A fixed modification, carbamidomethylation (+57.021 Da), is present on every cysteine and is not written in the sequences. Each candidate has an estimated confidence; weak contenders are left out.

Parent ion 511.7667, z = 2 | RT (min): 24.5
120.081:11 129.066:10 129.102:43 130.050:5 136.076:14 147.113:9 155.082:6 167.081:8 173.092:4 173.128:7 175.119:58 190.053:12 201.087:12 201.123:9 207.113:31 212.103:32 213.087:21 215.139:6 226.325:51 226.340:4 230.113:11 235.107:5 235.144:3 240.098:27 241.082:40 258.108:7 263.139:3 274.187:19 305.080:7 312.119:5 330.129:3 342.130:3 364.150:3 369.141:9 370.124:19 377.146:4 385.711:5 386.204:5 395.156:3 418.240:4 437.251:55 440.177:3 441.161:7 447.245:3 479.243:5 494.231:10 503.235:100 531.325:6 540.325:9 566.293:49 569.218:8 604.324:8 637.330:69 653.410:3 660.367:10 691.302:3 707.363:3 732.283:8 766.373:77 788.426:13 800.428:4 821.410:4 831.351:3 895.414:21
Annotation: immonium F 120.08, y1+ 175.12, a2+ 207.11, b2+ 235.11, y6-H2O++ 385.71, y6-NH3++ 386.20, y3+ 418.24, y4+ 531.33, y5+ 660.37, y6+ 788.43
Putative peptide: SFQELKDR
Confidence: fairly high, 90%
PTMs: none
Molecular formula: C44H71N13O15
Mass error: -0.4 ppm
Share of listed intensity explained: 15%
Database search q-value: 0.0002
Protein: Noelin-2 (Olfm2, Q568Y7)
Protein's organism: Rattus norvegicus
Order not shown by the fragments: S1-F2, K6-D7
Likely interfering peptide: QEEAEYVR (2+), giving b2+ 258.11, y2+ 274.19, y3+ 437.25, y4+ 566.29, y5+ 637.33, y6+ 766.37, y7+ 895.41

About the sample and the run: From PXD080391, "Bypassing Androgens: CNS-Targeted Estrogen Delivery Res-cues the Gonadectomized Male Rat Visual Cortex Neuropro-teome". The sample analysed here came from Rattus norvegicus. Recorded for this sample: strain: Brown Norway; material: visual cortex; treatment: orchiectomy. The proteins had been digested by trypsin. Instrument for these spectra: Orbitrap Exploris 480.